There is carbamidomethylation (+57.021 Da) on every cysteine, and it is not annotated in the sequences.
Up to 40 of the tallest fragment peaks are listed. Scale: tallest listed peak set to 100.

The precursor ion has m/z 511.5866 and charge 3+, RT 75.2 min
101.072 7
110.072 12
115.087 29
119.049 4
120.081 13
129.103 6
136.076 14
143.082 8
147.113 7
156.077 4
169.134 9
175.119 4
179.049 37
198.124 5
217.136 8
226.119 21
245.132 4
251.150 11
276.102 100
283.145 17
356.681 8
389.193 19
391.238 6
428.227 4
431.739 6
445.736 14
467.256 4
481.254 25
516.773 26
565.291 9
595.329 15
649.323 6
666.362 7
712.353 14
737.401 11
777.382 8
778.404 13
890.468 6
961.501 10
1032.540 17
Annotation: y2 = 276.102; y1 = 179.049; internal AA-CO = 115.087; b9 2+ = 516.773; b8 2+ = 481.254; internal PQ = 226.119; b6 2+ = 389.193; b9 = 1032.540; b7 2+ = 445.736; F immonium = 120.081; H immonium = 110.072; b2 = 251.150; b8 = 961.501; b6 = 777.382; internal AA = 143.082; Q immonium = 101.072; b5 = 649.323; b7 = 890.468; internal PQ-CO = 198.124
Ranked matches: {"LHNFHQLAAPQPC": 0.99}
Mods: only the fixed ones
Theoretical neutral mass: 1531.7354 Da
Precursor mass error: +1.7 ppm
Share of listed intensity explained: 68%
Backbone bonds with an ion: 8 of 12
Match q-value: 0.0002
Observed mass: 1531.738 Da
Cleavage: one end was not made by the enzyme

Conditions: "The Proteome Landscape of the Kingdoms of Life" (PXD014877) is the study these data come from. Protease: trypsin. How were the spectra acquired? On Q Exactive, using HCD.